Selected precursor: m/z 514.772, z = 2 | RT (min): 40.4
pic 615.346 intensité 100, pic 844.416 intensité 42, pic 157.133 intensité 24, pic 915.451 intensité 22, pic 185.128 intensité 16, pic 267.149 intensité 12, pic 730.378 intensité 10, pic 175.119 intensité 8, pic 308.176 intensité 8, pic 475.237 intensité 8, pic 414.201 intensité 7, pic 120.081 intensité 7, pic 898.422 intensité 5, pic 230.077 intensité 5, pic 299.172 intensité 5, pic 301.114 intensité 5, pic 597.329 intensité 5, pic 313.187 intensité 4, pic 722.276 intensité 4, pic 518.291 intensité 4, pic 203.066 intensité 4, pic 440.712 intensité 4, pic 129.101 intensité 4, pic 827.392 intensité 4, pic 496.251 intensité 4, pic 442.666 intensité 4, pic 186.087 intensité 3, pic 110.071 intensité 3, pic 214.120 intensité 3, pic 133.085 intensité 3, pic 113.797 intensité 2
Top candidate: LANDPTIER (prob. 99%)
Mods: none
Molecular formula: C43H73N13O16
Monoisotopic mass: 1027.5298 Da
Bond coverage: 6 of 8
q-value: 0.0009
Observed mass: 1027.529 Da
Order taken from the database: T6-E8
Peak assignments:
y1 +R 175.12
y4 +TIE 518.29
y5 +P 615.35
y5^2 308.18
y6 +D 730.38
y7 +N 844.42
y8 +A 915.45
b2 +LA 185.13
b3 +N 299.17
b4 +D 414.20
y5-H2O 597.33
y7-NH3 827.39
y8-NH3 898.42
a2 157.13
int(AN) 186.09
int(ND) 230.08
int(AND) 301.11

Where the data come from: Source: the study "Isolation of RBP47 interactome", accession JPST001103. Sample organism: Arabidopsis thaliana. The sample: material: leaf; extract: anti-GFP immunoprecipitate, on-bead tryptic digest. The protease here was trypsin. Instrument = LTQ Orbitrap.